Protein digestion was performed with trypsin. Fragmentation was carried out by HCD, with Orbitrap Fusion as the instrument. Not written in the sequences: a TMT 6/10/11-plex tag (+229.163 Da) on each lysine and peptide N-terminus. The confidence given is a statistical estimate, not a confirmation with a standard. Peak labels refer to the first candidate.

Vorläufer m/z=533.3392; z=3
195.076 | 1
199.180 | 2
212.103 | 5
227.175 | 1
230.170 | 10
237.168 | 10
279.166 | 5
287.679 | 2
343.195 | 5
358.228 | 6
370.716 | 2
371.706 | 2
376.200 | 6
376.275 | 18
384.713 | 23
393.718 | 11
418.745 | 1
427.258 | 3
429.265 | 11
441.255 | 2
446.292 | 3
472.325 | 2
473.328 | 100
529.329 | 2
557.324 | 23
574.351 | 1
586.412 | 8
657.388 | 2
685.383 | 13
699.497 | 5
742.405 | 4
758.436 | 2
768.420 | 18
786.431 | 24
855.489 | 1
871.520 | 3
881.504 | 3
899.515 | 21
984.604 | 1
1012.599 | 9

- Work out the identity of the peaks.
  y2 = 473.33 | b5 = 786.43 | b3 = 557.32 | b6 = 899.52 | y1 = 376.28 | b5-H2O = 768.42 | b4 = 685.38 | b2 = 429.27 | y2 2+ = 237.17 | cleaved tag = 230.17 | b7 = 1012.60 | y3 = 586.41 | b1 = 358.23 | internal-QTL = 343.20 | y4 = 699.50 | b6-H2O = 881.50 | a6 = 871.52 | a5 = 758.44 | internal-LL-CO = 199.18 | a3 = 529.33 | a4 = 657.39 | a7 = 984.60 | internal-LL = 227.18

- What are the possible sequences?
  QAQQTLLIPK
Confidence: firm
Alternatives: -

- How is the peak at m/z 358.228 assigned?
  The signal at m/z 358.228 is annotated b1: the first residue (Q), charge 1+.

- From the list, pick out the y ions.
  y1, y2, y3 and y4.

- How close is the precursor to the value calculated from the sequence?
  m/z (calc) = 533.3396; error = -0.7 ppm.

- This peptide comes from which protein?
  Uncharacterized protein, isoform A (Dmel\CG17127, Q9VKQ2), residues 36 to 45.